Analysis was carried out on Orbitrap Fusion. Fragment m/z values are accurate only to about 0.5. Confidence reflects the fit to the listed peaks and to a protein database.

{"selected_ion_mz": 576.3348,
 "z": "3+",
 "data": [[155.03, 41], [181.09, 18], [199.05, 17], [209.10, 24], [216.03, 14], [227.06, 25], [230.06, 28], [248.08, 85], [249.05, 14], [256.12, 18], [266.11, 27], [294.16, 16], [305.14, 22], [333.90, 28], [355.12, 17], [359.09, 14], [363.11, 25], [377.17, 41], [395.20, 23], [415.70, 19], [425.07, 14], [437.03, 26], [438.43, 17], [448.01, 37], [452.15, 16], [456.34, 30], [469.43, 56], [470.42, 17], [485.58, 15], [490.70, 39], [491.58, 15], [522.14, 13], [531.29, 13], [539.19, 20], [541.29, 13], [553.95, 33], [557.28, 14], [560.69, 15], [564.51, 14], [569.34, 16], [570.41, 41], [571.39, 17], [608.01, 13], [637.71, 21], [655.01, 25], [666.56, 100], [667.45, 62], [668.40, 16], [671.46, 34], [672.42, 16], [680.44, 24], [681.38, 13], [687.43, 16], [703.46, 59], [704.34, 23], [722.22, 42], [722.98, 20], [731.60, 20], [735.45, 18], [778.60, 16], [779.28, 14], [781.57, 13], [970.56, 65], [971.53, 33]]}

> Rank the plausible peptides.
EK[Label:13C(6)15N(2)]EPEK[Label:13C(6)15N(2)]PAK[Label:13C(6)15N(2)]PLTAEK[Label:13C(6)15N(2)]
Confidence: 0.99

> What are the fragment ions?
155.03 [y1], 248.08 [b2-H2O], 266.11 [b2], 333.90 [y6++], 355.12 [y3], 377.17 [b3-H2O], 395.20 [b3], 456.34 [y4], 531.29 [b9++], 553.95 [y10++], 569.34 [y5], 570.41 [precursor-H2O+++], 666.56 [y6], 722.22 [b13++], 731.60 [y13++], 970.56 [y9], 971.53 [y9 isotope]